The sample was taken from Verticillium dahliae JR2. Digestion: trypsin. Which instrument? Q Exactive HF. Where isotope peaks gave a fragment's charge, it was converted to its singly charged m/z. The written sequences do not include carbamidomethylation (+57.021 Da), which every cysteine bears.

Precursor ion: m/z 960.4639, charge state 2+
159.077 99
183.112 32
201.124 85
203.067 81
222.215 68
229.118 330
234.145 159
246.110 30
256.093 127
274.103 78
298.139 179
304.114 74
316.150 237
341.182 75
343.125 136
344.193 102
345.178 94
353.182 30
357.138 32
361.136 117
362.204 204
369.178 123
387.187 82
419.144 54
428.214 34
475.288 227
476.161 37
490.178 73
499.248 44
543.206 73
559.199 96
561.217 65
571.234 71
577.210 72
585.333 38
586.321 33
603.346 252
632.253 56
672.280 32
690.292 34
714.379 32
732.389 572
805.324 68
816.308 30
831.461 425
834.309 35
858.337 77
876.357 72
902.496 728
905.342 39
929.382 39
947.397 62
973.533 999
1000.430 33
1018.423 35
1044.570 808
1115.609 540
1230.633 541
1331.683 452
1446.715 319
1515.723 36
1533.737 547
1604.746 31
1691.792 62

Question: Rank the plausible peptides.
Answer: IDSASDTDAAAAVEQLQSK 99%

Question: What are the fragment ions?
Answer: y9 (973.533), y10 (1044.570), y8 (902.496), y6 (732.389), y15 (1533.737), y12 (1230.633), y11 (1115.609), y13 (1331.683), y7 (831.461), b2 (229.118), y14 (1446.715), y5 (603.346), b3 (316.150), y4 (475.288), y3 (362.204), b3-H2O (298.139), y2 (234.145), DSA-H2O internal (256.093), b4-H2O (369.178), DSAS internal (361.136), y3-H2O (344.193), SA internal (159.077), y3-NH3 (345.178), a2 (201.124), b4 (387.187), DS internal (203.067), DSA internal (274.103), SDT internal (304.114), b9 (876.357), b6-H2O (571.234), b8 (805.324), y17 (1691.792), b10 (947.397), SDTD internal (419.144), EQLQ internal (499.248), b10-H2O (929.382), y5-H2O (585.333), y15-H2O (1515.723), b11 (1018.423), b7 (690.292), AVEQ internal (428.214), b11-H2O (1000.430), y5-NH3 (586.321), b7-H2O (672.280), y6-H2O (714.379), SAS internal (246.110)

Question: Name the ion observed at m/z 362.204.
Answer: Ion y3 is the peak at m/z 362.204: the last 3 residues (QSK), charge 1+.

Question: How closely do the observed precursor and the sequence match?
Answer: The computed m/z is 960.4633; the error is therefore +0.7 ppm.